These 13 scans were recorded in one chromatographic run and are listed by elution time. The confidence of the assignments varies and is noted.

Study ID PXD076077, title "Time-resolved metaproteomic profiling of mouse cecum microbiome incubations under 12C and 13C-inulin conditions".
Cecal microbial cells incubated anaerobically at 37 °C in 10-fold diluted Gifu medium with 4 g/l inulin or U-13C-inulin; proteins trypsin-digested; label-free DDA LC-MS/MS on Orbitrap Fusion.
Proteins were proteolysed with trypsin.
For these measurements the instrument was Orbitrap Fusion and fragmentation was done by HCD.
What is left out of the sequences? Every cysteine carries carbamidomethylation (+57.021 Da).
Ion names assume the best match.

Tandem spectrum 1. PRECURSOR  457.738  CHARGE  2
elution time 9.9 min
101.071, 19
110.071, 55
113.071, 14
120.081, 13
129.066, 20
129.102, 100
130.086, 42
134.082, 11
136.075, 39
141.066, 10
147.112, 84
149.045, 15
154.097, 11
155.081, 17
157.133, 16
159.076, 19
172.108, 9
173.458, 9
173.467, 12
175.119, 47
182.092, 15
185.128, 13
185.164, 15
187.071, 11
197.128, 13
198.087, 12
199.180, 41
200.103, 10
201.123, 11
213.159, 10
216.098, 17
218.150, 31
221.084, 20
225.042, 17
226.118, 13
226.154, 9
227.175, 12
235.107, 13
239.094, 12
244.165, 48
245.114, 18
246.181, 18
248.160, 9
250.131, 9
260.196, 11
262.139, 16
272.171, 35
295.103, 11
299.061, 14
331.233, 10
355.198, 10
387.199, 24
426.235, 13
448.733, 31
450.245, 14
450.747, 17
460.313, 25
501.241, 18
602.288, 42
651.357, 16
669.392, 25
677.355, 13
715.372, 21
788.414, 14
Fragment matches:
175.119: y1
387.199: y3
501.241: y4
602.288: y5
715.372: y6
200.103: b2
182.092: b2-H2O
101.071: a1
172.108: a2
448.733: precursor-H2O^2
Call: QAITNPDR
Conf.: 85%
Could also be: nothing close
Formula: C37H63N13O14
Monoisotopic mass: 913.4617 Da
Matched intensity: 18%

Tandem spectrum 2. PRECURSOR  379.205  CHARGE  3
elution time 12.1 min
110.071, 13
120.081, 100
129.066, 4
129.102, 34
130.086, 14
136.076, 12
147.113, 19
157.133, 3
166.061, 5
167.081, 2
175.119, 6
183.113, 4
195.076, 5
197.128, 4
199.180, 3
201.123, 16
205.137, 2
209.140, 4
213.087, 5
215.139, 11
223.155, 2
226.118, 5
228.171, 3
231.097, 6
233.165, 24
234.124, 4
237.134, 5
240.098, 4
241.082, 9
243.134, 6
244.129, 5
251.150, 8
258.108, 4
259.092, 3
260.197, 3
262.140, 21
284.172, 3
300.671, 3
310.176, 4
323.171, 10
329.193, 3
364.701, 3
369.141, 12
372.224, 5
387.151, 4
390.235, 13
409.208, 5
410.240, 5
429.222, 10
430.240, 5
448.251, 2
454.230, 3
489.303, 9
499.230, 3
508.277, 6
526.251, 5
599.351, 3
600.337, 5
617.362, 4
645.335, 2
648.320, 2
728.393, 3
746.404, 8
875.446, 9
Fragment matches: none
Call: unassigned

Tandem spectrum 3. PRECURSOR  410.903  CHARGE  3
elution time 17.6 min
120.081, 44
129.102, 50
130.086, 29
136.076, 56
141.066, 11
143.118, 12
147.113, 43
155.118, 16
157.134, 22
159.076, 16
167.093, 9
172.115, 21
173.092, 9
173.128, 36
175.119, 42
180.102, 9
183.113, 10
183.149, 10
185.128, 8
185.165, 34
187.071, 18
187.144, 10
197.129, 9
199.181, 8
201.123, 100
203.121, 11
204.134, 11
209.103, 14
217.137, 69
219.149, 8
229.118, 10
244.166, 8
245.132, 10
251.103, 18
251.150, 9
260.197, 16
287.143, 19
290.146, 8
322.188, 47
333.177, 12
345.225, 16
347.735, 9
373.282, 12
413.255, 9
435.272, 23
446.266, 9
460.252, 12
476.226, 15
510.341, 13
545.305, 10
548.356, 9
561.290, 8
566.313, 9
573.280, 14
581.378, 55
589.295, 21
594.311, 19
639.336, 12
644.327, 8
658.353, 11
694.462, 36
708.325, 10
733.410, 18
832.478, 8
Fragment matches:
147.113: y1
260.197: y2
733.410: y6
832.478: y7
566.313: y10^2
129.102: y1-H2O
130.086: y1-NH3
185.165: a2
Call: VIGEVTEDKLK
Conf.: 40%
Could also be: VLGEVTEDKLK 40%

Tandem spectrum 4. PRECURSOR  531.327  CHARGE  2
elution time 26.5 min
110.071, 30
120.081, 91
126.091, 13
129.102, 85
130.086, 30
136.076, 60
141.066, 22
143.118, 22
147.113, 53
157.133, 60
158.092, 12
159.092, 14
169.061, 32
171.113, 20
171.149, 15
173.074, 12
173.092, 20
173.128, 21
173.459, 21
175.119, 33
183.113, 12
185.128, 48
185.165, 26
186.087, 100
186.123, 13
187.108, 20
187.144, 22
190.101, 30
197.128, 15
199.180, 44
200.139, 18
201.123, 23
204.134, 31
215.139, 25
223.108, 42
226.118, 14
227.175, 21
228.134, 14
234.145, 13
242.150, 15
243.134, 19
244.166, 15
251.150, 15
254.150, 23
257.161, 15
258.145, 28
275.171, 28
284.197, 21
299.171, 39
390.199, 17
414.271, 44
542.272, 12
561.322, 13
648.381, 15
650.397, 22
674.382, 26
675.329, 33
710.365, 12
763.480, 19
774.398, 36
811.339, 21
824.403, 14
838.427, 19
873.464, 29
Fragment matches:
147.113: y1
204.134: y2
414.271: y4
650.397: y6
763.480: y7
186.087: b2
299.171: b3
648.381: b6
129.102: y1-H2O
130.086: y1-NH3
186.123: y2-H2O
187.108: y2-NH3
169.061: b2-NH3
158.092: a2
110.071: Imm-H
Call: ANIIHVPIGK
Conf.: 90%
Could also be: nothing close
Formula: C49H84N14O12
Monoisotopic mass: 1060.6393 Da
Matched intensity: 31%

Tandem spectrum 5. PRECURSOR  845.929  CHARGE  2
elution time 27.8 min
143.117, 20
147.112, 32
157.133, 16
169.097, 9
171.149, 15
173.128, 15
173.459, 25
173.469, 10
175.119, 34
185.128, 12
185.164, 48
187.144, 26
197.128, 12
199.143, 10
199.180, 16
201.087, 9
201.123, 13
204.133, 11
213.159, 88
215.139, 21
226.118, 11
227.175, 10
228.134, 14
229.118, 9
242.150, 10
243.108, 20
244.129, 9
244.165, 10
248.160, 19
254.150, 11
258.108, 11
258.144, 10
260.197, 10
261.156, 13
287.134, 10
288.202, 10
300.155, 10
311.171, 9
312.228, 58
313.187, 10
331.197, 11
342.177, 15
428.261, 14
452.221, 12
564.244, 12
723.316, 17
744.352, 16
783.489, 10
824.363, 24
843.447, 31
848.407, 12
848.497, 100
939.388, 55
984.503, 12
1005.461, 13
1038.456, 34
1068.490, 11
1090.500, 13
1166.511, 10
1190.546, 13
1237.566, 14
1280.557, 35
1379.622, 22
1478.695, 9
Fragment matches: none
Call: unidentified

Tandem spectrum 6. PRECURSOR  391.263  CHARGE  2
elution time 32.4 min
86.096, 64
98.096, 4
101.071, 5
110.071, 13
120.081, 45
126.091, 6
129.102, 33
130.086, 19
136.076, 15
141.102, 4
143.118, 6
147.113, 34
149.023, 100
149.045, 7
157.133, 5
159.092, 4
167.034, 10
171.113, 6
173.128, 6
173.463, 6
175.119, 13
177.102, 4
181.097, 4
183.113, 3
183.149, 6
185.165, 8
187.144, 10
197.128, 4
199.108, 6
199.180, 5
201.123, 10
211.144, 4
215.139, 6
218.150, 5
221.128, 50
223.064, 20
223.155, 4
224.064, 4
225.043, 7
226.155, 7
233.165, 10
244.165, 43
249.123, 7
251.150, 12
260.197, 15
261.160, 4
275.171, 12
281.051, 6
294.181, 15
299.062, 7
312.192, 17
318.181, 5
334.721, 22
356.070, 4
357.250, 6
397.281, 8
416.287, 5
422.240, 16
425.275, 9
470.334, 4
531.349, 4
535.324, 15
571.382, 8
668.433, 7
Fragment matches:
147.113: y1
244.165: y2
357.250: y3
470.334: y4
571.382: y5
668.433: y6
334.721: y6^2
211.144: b2
312.192: b3
425.275: b4
129.102: y1-H2O
130.086: y1-NH3
226.155: y2-H2O
294.181: b3-H2O
183.149: a2
397.281: a4
86.096: Imm-L/I
Call: IPTLIPK
Conf.: 90%
Could also be: nothing close
Formula: C38H68N8O9
Monoisotopic mass: 780.5109 Da
Matched intensity: 37%

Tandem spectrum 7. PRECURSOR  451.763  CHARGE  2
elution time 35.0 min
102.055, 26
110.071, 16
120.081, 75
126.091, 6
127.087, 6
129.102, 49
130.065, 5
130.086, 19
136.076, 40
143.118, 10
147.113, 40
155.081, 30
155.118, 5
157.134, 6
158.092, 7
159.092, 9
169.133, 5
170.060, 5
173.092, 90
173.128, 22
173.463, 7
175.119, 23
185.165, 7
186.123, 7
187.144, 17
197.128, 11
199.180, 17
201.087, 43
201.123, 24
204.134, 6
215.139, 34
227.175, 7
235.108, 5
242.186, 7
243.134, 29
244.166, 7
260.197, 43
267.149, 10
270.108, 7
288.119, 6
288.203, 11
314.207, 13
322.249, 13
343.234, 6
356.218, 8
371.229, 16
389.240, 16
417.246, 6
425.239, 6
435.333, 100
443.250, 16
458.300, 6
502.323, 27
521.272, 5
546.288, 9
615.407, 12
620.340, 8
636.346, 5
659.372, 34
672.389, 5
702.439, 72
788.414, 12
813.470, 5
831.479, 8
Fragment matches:
147.113: y1
260.197: y2
389.240: y3
502.323: y4
615.407: y5
702.439: y6
831.479: y7
201.087: b2
288.119: b3
129.102: y1-H2O
130.086: y1-NH3
242.186: y2-H2O
371.229: y3-H2O
813.470: y7-H2O
270.108: b3-H2O
173.092: a2
443.250: precursor-NH3^2
314.207: SLL internal
356.218: LLE internal
102.055: Imm-E
Call: AESLLELK
Conf.: 99%
Could also be: nothing close
Formula: C40H71N9O14
Monoisotopic mass: 901.5120 Da
Matched intensity: 43%

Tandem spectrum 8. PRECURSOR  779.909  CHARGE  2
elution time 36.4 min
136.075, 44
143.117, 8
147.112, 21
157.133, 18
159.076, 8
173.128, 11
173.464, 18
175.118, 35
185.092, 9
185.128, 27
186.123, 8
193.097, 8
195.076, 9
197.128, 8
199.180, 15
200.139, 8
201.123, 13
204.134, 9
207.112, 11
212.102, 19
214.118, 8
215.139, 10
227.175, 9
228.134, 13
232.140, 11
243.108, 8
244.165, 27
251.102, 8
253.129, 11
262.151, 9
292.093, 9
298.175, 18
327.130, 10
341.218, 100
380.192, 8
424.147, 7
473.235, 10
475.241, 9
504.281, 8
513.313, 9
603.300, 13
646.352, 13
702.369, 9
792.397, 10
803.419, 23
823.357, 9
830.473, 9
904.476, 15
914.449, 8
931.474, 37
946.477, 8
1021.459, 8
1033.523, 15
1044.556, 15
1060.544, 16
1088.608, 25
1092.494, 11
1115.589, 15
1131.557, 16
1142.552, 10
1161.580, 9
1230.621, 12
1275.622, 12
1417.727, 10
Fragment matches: none
Call: unknown

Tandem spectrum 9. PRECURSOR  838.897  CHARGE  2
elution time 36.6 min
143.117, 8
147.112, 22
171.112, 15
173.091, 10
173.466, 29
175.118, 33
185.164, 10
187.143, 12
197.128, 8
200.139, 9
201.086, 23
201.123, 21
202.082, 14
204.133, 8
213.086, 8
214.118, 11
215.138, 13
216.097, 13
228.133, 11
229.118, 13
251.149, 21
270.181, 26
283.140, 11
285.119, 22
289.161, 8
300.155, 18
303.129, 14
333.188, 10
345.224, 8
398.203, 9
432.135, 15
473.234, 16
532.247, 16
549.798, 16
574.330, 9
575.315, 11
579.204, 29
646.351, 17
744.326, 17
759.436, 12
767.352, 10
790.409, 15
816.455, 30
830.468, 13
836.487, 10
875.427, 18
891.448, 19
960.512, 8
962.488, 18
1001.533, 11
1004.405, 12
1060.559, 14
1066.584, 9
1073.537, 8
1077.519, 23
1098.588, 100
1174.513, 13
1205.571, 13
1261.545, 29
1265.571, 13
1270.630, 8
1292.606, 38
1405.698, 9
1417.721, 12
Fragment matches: none
Call: unassigned
A peptide near this m/z would explain some peaks: SNTISGIEMPDGENGR (2+), giving y1 175.118, b2 202.082, b3 303.129, y5 532.247, y7 744.326, y9 1004.405, y11 1174.513, y12 1261.545

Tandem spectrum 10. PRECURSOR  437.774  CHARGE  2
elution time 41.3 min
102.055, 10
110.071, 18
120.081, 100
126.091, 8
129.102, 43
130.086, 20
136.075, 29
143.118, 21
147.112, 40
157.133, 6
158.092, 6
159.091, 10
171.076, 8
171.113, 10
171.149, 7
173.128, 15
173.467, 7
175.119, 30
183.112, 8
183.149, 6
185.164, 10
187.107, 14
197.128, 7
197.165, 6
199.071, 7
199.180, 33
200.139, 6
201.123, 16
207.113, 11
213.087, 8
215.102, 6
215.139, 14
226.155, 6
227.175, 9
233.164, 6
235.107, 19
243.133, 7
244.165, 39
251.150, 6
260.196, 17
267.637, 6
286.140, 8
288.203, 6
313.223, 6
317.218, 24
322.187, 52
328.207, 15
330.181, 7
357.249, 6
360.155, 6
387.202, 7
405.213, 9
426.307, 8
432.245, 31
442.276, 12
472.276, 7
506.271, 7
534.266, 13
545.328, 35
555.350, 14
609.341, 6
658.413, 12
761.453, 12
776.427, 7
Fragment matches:
147.112: y1
244.165: y2
357.249: y3
761.453: y7
171.113: b2
129.102: y1-H2O
130.086: y1-NH3
226.155: y2-H2O
143.118: a2
405.213: GFTV internal
120.081: Imm-F
Call: LGFTVIPK
Conf.: 75%
Could also be: nothing close

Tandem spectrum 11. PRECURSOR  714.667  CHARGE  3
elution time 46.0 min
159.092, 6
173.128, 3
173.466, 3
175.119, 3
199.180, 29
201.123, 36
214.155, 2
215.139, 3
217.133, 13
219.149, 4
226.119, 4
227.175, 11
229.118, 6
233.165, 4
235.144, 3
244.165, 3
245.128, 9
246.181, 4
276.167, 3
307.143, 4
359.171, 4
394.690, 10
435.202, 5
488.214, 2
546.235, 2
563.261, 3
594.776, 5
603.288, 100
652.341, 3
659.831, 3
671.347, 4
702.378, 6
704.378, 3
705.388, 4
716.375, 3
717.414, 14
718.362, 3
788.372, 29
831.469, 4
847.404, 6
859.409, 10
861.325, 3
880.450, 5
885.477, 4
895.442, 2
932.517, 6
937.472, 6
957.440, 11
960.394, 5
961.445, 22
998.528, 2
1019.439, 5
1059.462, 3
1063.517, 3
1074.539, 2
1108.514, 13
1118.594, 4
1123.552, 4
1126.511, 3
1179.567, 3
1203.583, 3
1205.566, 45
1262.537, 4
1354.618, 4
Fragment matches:
307.143: y2
435.202: y4
563.261: y5
788.372: y7
394.690: y7^2
859.409: y8
1019.439: y9
1262.537: y11
957.440: y18^2
229.118: b2
880.450: b9
937.472: b10
1123.552: b11
1354.618: b13
546.235: y5-NH3
201.123: a2
159.092: Imm-W
Call: DISGLTHGVGWCAPQQGACK
Conf.: 55%
Could also be: DISGLSHGIGWCAPQQGACK 30%

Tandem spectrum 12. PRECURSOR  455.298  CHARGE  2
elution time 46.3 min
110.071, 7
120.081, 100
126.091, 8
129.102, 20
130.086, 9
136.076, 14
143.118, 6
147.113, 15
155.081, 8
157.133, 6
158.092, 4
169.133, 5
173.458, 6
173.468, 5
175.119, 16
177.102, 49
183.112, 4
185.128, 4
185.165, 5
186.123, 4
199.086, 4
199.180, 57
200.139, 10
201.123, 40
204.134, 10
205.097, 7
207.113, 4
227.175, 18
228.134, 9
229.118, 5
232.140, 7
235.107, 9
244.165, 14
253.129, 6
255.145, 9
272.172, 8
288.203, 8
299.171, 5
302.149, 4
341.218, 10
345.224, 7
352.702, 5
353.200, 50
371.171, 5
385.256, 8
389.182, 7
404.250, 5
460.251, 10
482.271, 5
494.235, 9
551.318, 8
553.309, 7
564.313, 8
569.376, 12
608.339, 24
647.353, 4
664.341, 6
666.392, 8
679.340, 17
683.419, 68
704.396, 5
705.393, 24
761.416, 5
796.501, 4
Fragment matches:
175.119: y1
272.172: y2
385.256: y3
569.376: y5
683.419: y6
796.501: y7
227.175: b2
341.218: b3
158.092: y1-NH3
255.145: y2-NH3
666.392: y6-NH3
199.180: a2
299.171: NIA internal
Call: LINIALPR
Conf.: 45%
Could also be: LINLALPR 45%

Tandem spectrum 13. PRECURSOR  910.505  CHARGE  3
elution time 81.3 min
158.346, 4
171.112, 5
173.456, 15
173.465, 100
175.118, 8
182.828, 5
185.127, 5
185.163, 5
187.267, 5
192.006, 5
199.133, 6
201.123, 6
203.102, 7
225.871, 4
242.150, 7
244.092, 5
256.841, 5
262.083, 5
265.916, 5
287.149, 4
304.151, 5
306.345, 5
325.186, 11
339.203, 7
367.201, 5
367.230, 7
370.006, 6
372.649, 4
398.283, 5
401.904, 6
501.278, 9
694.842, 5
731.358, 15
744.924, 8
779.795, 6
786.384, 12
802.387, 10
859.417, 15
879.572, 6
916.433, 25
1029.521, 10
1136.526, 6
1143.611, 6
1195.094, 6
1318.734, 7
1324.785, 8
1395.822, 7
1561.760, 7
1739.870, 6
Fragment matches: none
Call: not identified